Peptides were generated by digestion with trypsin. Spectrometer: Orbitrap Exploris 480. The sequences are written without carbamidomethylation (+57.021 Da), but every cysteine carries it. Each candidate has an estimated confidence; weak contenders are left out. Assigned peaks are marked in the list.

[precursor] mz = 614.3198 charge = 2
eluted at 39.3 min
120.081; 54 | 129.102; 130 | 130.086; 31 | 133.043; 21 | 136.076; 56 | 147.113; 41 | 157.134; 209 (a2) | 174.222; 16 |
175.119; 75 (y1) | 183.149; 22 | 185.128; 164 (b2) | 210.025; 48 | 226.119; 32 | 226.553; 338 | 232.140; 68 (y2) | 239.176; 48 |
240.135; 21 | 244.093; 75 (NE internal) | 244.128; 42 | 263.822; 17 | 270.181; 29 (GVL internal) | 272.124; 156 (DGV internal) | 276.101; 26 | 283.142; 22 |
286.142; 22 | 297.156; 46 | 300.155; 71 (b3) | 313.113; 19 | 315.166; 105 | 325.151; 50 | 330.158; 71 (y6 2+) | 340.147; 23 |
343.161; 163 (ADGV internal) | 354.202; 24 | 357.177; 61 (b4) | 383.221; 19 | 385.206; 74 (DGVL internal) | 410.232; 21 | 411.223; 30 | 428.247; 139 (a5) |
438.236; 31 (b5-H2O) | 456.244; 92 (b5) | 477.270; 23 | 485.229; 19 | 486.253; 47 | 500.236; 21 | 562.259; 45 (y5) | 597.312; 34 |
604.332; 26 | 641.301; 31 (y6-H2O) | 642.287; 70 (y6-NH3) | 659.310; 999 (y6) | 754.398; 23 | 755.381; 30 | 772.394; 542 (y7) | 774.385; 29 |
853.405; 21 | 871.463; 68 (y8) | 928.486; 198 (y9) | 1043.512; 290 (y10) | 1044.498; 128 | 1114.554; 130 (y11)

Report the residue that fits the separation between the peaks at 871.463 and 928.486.
The distance between the peaks is 57.023, which fits the residue mass of glycine (G), 57.021.

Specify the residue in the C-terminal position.
Arginine [R].

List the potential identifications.
IADGVLPSNEGR
Estimated probability: 99%

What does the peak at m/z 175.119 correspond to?
m/z 175.119: y1, the last residue (R), charge 1+.

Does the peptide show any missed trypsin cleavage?
No missed cleavages.

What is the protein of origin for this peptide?
Alanine--tRNA ligase (alaS, H9U9P0), residues 288 to 299.

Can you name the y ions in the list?
y1, y2, y5, y6, y7, y8, y9, y10 and y11.